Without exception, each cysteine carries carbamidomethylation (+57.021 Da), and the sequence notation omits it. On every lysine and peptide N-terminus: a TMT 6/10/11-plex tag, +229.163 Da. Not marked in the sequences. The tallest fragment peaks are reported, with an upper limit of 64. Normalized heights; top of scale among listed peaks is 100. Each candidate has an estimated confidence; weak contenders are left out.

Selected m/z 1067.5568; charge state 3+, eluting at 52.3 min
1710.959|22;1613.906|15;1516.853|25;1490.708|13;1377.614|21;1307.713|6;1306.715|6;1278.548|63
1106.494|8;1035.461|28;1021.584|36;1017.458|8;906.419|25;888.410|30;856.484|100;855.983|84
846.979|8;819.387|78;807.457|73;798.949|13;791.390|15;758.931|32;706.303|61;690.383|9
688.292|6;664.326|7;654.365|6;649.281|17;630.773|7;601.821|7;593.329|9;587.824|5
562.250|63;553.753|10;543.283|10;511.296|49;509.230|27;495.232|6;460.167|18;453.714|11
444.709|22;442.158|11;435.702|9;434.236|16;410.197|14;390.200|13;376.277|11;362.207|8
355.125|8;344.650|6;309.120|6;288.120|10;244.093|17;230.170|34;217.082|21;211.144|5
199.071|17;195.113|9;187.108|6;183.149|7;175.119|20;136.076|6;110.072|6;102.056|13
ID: CGDSGLSEAGDVLPPPLGLDKTETASR (prob. 0.99)
Calculated mass: 3199.6437 Da; Precursor mass error: +1.5 ppm; Matched intensity: 83%; Bond coverage: 18 of 26; Protein match: Transforming, acidic coiled-coil containing protein 2 (Tacc2, E9Q8T1); Protein's organism: Mus musculus; Measured neutral mass: 3199.649 Da; Order not fixed by the main ion series: G2-D3, G10-D11, P16-L17, G18-D20, T22-E23, T24-S26
Ion assignments:
102.056,immonium E
175.119,y1
183.149,internal LP-CO
195.113,internal PP
199.071,internal SE-H2O
211.144,internal LP
217.082,internal SE
230.170,tag ion
244.093,internal AGD
288.120,internal SEA
362.207,a1
390.200,b1
434.236,y4
511.296,y7(2+)
562.250,b3
593.329,internal PPLGLD
649.281,b4
664.326,y6
688.292,b5-H2O
706.303,b5
758.931,y12(2+)
791.390,a6
798.949,y13-NH3(2+)
807.457,y13(2+)
819.387,b6
846.979,y14-H2O(2+)
855.983,y14(2+)
856.484,y14(2+) M+1
888.410,b7-H2O
906.419,b7
1017.458,b8-H2O
1021.584,y7
1035.461,b8
1106.494,b9
1278.548,b11
1306.715,y10
1307.713,y10 M+1
1377.614,b12
1490.708,b13
1516.853,y12
1613.906,y13
1710.959,y14

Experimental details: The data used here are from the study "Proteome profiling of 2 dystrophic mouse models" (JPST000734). The biological material was derived from Mus musculus. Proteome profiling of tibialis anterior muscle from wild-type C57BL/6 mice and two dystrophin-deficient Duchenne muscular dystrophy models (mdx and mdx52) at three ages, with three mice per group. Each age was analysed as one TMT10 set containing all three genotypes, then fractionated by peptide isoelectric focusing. Experimental condition: strain: C57BL/6 background; material: tibialis anterior muscle; health: mixed: healthy and Duchenne muscular dystrophy models; multiplexed genotypes: wild type, mdx, mdx52 (3 mice each); fraction: IEF fraction 18. Digestion was done with trypsin. Acquired on Q Exactive with HCD.